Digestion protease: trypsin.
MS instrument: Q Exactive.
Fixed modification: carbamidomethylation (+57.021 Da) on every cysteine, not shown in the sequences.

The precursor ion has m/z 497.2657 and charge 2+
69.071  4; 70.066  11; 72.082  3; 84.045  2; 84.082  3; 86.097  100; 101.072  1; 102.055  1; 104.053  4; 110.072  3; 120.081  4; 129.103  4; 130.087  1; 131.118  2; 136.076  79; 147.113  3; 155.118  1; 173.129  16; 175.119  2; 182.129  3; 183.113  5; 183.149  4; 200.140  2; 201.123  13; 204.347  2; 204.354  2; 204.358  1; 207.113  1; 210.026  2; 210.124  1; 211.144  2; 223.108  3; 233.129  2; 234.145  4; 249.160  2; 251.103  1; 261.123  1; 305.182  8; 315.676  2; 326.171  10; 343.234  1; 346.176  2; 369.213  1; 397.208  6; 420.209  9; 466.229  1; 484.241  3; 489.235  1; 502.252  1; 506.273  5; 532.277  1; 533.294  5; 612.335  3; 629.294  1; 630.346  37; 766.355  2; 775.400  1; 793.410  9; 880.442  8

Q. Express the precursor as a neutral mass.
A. First m/z − 1.00728, then × 2: 992.517 Da.

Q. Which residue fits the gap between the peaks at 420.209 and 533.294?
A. The spacing of 113.085 matches leucine or isoleucine (L/I), whose residue mass is 113.084.

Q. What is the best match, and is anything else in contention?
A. ISYPLDASK 0.99

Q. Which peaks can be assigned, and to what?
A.
| m/z | ion |
|---|---|
| 70.066 | P immonium |
| 84.082 | K-NH3 immonium |
| 86.097 | L/I immonium |
| 129.103 | y1-H2O |
| 130.087 | y1-NH3 |
| 136.076 | Y immonium |
| 147.113 | y1 |
| 173.129 | a2 |
| 183.113 | b2-H2O |
| 183.149 | internal-PL-CO |
| 201.123 | b2 |
| 211.144 | internal-PL |
| 223.108 | internal-SY-CO |
| 233.129 | internal-YP-CO |
| 234.145 | y2 |
| 251.103 | internal-SY |
| 261.123 | internal-YP |
| 305.182 | y3 |
| 315.676 | y6++ |
| 326.171 | internal-PLD |
| 346.176 | b3-H2O |
| 397.208 | y7++ |
| 420.209 | y4 |
| 484.241 | internal-PLDAS |
| 489.235 | internal-YPLD |
| 533.294 | y5 |
| 612.335 | y6-H2O |
| 630.346 | y6 |
| 775.400 | y7-H2O |
| 793.410 | y7 |
| 880.442 | y8 |

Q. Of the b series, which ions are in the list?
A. b2.

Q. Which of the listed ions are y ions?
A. y1, y2, y3, y4, y5, y6, y7 and y8.

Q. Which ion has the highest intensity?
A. m/z 86.097 is L/I immonium: the immonium ion of leucine or isoleucine.

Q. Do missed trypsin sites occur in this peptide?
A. None.